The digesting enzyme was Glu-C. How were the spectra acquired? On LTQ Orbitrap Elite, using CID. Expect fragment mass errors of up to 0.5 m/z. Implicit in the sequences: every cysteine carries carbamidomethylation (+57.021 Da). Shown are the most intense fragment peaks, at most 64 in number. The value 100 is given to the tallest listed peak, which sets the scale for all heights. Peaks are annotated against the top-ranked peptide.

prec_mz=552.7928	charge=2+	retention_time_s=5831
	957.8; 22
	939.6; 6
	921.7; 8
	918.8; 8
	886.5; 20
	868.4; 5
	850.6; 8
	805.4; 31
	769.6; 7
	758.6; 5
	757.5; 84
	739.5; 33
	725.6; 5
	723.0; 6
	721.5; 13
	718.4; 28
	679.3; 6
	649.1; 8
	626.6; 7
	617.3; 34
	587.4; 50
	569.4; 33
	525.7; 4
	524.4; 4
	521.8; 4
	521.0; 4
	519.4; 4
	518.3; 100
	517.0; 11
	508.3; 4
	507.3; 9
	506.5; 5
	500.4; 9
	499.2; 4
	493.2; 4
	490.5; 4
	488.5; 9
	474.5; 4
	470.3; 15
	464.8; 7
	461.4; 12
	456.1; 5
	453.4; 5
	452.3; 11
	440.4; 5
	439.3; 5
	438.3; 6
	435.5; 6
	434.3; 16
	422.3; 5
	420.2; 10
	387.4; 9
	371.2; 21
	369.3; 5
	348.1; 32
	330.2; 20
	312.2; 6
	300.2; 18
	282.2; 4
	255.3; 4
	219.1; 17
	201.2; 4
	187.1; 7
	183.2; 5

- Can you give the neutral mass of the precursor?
  Neutral mass: 1103.571 Da; formula: (m/z − 1.00728) × 2.

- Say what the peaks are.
  518.3 = y5; 757.5 = b8; 587.4 = b6; 617.3 = y6; 739.5 = b8-H2O; 569.4 = b6-H2O; 348.1 = y3; 805.4 = y8; 718.4 = y7; 330.2 = y3-H2O; 886.5 = b9; 300.2 = b3; 219.1 = y2; 470.3 = b5-H2O; 461.4 = y4; 387.4 = b4; 187.1 = b2; 939.6 = b10-H2O; 758.6 = b8 iso1; 868.4 = b9-H2O; 369.3 = b4-H2O; 282.2 = b3-H2O; 519.4 = y5 iso1; 201.2 = y2-H2O

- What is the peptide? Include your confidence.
  SVLSTVGIEAE [very strong]

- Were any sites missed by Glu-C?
  The number of missed sites is 1: after E9.

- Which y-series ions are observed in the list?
  y2, y3, y4, y5, y6, y7 and y8.